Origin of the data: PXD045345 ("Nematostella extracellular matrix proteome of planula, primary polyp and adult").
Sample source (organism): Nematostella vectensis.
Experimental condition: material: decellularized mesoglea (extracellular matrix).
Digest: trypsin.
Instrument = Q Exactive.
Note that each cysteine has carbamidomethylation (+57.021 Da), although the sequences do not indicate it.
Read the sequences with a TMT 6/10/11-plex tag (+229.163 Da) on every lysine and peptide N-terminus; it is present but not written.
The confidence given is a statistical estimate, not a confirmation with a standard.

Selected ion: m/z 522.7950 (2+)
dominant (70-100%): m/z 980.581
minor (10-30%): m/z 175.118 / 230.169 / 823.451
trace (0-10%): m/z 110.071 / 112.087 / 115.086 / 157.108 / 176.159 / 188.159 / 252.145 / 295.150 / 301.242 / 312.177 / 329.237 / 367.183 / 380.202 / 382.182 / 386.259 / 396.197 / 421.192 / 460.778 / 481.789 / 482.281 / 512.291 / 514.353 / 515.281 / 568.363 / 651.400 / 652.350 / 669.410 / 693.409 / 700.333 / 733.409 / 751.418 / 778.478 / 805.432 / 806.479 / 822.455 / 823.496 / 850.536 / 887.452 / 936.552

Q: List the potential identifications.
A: VGM[Oxidation]VTHR
Certainty: high

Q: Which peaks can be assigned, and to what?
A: [(175.118, "y1"), (312.177, "y2"), (512.291, "y4"), (329.237, "b1"), (386.259, "b2"), (733.409, "b5"), (157.108, "y1-H2O"), (295.150, "y2-NH3"), (396.197, "y3-NH3"), (652.350, "y6-CH4SO"), (515.281, "b3-H2O"), (568.363, "b4-CH4SO"), (669.410, "b5-CH4SO"), (301.242, "a1"), (110.071, "imm. H"), (112.087, "imm. R-NH3"), (230.169, "tag ion")]

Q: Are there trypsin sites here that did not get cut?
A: There are none.

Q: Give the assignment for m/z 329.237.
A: Identity of m/z 329.237: b1 - the first residue (V), charge 1+.

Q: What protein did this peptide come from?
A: 40S ribosomal protein S4 (NEMVEDRAFT_v1g173646, A7SRV8), residues 192 to 198.